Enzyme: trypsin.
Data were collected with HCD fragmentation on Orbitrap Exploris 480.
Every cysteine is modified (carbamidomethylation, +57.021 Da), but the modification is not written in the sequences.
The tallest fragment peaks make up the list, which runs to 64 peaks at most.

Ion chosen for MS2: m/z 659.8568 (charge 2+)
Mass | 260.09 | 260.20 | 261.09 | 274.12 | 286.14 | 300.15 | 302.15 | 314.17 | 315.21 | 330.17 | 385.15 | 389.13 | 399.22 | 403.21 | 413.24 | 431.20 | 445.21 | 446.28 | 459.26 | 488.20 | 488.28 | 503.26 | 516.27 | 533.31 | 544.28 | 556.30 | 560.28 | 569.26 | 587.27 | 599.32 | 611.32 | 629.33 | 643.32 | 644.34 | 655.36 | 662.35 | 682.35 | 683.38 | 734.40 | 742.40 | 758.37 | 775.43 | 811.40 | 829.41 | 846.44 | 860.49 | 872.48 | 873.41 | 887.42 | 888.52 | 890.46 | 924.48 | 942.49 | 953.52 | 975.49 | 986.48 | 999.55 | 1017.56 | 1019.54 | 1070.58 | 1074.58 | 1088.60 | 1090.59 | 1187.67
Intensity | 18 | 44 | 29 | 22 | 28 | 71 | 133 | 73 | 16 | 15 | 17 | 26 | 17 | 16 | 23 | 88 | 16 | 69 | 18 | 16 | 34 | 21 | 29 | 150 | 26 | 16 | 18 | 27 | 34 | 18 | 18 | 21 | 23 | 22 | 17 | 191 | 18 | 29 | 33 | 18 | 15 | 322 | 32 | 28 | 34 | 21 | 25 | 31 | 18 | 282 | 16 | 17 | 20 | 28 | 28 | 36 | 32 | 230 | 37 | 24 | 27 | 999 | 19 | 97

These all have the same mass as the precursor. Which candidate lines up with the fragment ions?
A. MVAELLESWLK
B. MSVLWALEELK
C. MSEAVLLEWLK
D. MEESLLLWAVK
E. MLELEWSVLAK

(A)
Matched fragment ions of the b and y series: 12 for A, 2 for B, 3 for C, 2 for D and 2 for E.

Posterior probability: 99%
Peak labels: y2 = 260.20 | int(SW) = 274.12 | int(VAE) = 300.15 | b3 = 302.15 | int(AEL) = 314.17 | int(LES) = 330.17 | int(VAEL) = 413.24 | b4 = 431.20 | y3 = 446.28 | y4 = 533.31 | b5 = 544.28 | y5-18 = 644.34 | y5 = 662.35 | y6 = 775.43 | y7 = 888.52 | y8-18 = 999.55 | y8 = 1017.56 | y9-18 = 1070.58 | y9 = 1088.60 | y10 = 1187.67